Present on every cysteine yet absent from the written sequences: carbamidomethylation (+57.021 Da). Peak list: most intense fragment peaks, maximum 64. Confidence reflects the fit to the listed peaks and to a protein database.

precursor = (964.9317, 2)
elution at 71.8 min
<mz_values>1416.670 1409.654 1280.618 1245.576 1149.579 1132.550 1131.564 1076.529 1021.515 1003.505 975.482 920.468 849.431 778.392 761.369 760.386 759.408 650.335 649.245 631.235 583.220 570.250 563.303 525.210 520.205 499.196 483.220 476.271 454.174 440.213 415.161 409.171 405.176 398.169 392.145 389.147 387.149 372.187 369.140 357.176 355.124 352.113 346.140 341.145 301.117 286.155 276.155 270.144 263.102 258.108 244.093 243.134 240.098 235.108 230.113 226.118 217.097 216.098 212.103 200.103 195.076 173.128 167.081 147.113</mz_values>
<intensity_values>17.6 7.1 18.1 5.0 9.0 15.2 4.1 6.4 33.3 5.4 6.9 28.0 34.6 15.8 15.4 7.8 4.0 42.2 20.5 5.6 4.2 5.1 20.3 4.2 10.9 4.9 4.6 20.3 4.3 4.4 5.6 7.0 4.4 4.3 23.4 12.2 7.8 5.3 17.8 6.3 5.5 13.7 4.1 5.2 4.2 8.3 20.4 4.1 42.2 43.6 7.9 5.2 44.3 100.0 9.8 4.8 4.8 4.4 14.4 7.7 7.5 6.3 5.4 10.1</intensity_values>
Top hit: DFEQEMQTAAQSSSIEK, probability 99%
Chemical formula: C79H125N21O33S; From protein: Actin (ACT1, P60010); Residues: 222-238; Species: Saccharomyces cerevisiae; Precursor neutral mass: 1927.849 Da; Peptide ends: one end was not made by the enzyme
Fragment matches: y1 147.113 | y2 276.155 | y4 476.271 | y5 563.303 | y6 650.335 | y7 778.392 | y8 849.431 | y9 920.468 | y10 1021.515 | y11 1149.579 | y12 1280.618 | y13 1409.654 | b2 263.102 | b3 392.145 | b4 520.205 | b5 649.245 | y7-H2O 760.386 | y7-NH3 761.369 | y10-H2O 1003.505 | y11-H2O 1131.564 | y11-NH3 1132.550 | b5-H2O 631.235 | a2 235.108 | internal-AQ 200.103 | internal-QT-H2O 212.103 | internal-QS 216.098 | internal-QT 230.113 | internal-EQ-H2O 240.098 | internal-IE 243.134 | internal-EQ 258.108 | internal-EQE-H2O 369.140 | internal-QTAA 372.187 | internal-EQE 387.149 | internal-QEM 389.147 | internal-FEQ 405.176

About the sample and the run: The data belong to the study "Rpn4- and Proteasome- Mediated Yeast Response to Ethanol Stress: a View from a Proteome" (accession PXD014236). The sample derives from Saccharomyces cerevisiae. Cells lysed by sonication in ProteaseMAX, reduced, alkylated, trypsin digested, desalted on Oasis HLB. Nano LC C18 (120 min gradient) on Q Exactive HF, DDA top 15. Conditions of this sample: medium: YPD. Protein cleavage by trypsin. Source instrument: Q Exactive HF.